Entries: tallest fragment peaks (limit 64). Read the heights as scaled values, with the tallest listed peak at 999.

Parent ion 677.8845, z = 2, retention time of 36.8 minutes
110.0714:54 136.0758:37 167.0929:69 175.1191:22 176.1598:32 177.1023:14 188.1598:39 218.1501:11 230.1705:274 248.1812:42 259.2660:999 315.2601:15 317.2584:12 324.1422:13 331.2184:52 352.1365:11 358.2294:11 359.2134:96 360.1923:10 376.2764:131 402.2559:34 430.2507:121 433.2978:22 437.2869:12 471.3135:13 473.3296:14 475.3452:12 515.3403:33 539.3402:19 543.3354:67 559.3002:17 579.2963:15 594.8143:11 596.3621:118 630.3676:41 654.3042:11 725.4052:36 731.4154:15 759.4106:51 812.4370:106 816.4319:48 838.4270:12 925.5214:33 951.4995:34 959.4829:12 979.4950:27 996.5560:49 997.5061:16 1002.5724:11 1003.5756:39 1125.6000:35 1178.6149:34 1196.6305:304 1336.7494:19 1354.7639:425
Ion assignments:
376.28	y1+
539.34	y2+
596.36	y3+
725.41	y4+
812.44	y5+
925.52	y6+
996.56	y7+
359.21	b1+
430.25	b2+
543.34	b3+
630.37	b4+
759.41	b5+
816.43	b6+
979.50	b7+
331.22	a1+
402.26	a2+
515.34	a3+
731.42	a5+
951.50	a7+
1354.76	prec+
136.08	Y immonium
230.17	tag ion
Likeliest peptide: [TMT6plex]-EAISEGYK[TMT6plex] [confident]
Formula: C55[13C]8H101N11[15N]2O19; Theoretical neutral mass: 1353.7546 Da; Error: -0.1 ppm; Intensity explained: 48%; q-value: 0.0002; Taxon: Bacillus subtilis; Measured neutral mass: 1353.754 Da; Stretches of unproven order: none

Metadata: Taxonomy: Bacillus subtilis PY79. enzyme=trypsin. For these measurements the instrument was Orbitrap Fusion.